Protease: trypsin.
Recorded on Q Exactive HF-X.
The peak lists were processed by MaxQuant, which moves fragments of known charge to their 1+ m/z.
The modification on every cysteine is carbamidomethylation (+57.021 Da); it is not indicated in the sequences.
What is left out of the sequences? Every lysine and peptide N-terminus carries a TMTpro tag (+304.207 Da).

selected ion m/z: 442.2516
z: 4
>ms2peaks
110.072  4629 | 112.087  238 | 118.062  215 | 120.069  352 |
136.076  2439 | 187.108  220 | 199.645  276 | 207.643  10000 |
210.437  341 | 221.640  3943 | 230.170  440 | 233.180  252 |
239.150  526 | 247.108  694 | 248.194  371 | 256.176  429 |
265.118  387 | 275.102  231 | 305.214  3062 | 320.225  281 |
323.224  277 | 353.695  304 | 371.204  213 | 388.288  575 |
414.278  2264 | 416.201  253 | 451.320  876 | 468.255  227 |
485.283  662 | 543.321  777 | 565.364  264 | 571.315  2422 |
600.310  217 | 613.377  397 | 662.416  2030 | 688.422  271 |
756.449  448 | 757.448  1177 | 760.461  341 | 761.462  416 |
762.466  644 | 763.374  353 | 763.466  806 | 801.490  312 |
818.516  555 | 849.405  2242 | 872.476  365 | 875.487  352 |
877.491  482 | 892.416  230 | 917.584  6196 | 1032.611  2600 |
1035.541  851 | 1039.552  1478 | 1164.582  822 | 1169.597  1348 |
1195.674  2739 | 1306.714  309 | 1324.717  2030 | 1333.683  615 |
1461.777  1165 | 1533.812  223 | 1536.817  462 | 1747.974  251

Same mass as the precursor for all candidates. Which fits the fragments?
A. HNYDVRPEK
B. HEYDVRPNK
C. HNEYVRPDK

Result: B, HEYDVRPNK.

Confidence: firm
Labelled peaks:
ion	m/z
imm H	110.072
imm R-17	112.087
imm Y	136.076
b1^2	221.640
int VR	256.176
whole tag	305.214
int DVR	371.204
a1	414.278
b4-18^2	416.201
y1	451.320
int DVRP	468.255
a2	543.321
y2	565.364
b2	571.315
y3	662.416
y4-17	801.490
y4	818.516
b4	849.405
y5	917.584
y6	1032.611
y7	1195.674
y8-18	1306.714
y8	1324.717